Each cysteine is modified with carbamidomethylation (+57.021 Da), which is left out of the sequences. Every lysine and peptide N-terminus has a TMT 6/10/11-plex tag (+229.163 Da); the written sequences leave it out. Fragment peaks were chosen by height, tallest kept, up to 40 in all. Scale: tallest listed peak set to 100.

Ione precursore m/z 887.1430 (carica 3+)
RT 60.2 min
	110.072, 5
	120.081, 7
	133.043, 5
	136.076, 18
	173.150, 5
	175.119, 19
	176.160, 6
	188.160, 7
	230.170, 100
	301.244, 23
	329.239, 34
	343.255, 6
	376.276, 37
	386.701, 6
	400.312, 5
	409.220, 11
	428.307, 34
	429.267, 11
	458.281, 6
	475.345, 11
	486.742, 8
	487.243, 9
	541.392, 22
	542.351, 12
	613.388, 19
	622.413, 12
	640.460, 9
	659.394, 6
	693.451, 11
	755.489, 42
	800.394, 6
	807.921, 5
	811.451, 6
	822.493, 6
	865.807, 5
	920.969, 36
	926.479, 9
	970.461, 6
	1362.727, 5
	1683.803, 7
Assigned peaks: 175.119 (y1 +R) | 409.220 (y3 +AY) | 800.394 (y6 +VYE) | 329.239 (b1 +V) | 428.307 (b2 +V) | 541.392 (b3 +I) | 640.460 (b4 +V) | 755.489 (b5 +D) | 970.461 (y8-CH4SO) | 301.244 (a1) | 400.312 (a2) | 865.807 (parent-CH4SO³⁺) | 136.076 (immonium Y) | 230.170 (whole tag)
Suggested sequence: VVIVDPETGKEM(ox)SVYEAYR (90%)
Modifications: oxidation on M12
Molecular formula: C113[13C]8H193N25[15N]2O37S
Mass error: +3.4 ppm
Explained intensity: 56%
Backbone bonds with an ion: 8 of 18
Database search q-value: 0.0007
Protein match: Plectin (Plec, Q9QXS1)
Protein positions: 4285-4303
Organism: Mus musculus
Precursor neutral mass: 2658.407 Da
Residues whose order the peaks leave open: P6-S13, V14-E16, A17-Y18

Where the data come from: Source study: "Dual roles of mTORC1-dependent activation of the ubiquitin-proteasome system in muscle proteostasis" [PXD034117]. The specimen is from Mus musculus. Gastrocnemius or tibialis anterior lysed in SDC, trypsin digested, TMT 10-plex labeled, high-pH fractionated into 12 fractions; nanoLC (EASY-nLC 1000, C18, 90 min gradient) on Q Exactive HF, HCD. The sample: material: skeletal muscle. The proteins were cleaved with trypsin. Measured on Q Exactive HF.